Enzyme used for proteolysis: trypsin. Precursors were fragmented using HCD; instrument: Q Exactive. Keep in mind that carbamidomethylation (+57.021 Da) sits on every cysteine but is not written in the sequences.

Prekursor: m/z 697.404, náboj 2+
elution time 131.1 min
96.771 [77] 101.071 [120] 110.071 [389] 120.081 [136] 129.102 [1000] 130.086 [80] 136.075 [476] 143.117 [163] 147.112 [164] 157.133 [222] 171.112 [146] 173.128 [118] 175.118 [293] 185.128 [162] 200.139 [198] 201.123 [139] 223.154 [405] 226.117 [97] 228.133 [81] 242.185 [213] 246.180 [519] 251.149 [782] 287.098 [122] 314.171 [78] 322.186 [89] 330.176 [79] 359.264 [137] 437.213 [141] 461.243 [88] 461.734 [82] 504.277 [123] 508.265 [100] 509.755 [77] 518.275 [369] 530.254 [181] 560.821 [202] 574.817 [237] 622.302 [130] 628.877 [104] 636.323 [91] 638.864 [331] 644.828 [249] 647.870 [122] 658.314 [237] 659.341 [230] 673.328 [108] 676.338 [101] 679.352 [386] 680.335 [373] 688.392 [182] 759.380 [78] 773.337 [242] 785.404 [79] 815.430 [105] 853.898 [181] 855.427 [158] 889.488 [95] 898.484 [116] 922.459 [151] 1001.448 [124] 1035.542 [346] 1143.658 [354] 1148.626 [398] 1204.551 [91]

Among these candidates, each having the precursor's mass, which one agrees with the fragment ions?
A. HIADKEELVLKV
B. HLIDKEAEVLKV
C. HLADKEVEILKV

C fits best. Matched b and y ions stand at 12 for A, 10 for B and 14 for C.

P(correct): 99%
Peak identities:
  251.149 b2+
  246.180 y2+
  223.154 a2+
  1148.626 b10+
  110.071 imm(H)
  518.275 b9++
  1143.658 y10+
  1035.542 b9+
  638.864 b11++
  574.817 b10++
  688.392 prec-H2O++
  922.459 b8+
  437.213 b4+
  359.264 y3+
  628.877 y11++
  676.338 b6-H2O+
  322.186 b3+
  461.734 b8++